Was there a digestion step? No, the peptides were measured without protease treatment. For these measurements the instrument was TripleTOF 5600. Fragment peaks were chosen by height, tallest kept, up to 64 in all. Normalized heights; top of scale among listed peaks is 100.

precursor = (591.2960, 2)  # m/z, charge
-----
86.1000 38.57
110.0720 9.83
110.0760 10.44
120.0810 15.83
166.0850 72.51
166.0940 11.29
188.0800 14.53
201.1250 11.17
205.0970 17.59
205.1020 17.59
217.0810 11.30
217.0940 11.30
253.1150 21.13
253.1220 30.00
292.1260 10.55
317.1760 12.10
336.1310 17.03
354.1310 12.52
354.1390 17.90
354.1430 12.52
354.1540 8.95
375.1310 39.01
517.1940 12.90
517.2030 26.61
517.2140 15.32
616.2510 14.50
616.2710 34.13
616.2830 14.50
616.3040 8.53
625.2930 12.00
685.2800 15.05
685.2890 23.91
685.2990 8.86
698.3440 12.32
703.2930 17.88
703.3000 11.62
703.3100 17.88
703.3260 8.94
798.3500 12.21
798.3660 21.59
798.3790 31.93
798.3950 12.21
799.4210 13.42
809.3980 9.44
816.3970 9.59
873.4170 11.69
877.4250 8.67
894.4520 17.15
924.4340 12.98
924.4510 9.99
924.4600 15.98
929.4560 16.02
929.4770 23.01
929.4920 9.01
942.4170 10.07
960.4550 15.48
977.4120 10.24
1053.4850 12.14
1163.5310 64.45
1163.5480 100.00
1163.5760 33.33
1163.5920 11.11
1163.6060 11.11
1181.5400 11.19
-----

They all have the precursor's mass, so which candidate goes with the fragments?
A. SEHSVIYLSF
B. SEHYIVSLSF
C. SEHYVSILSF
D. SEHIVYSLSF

Choice C, SEHYVSILSF. Matched b and y fragment ions: 6 for A, 7 for B, 9 for C and 7 for D.

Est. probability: 0.99
Peak annotations: 166.0850 y1, 253.1150 y2, 217.0810 b2, 354.1390 b3, 517.2030 b4, 616.2710 b5, 703.3000 b6, 816.3970 b7, 929.4770 b8, 336.1310 b3-H2O, 685.2990 b6-H2O, 798.3790 b7-H2O, 110.0720 immonium H, 120.0810 immonium F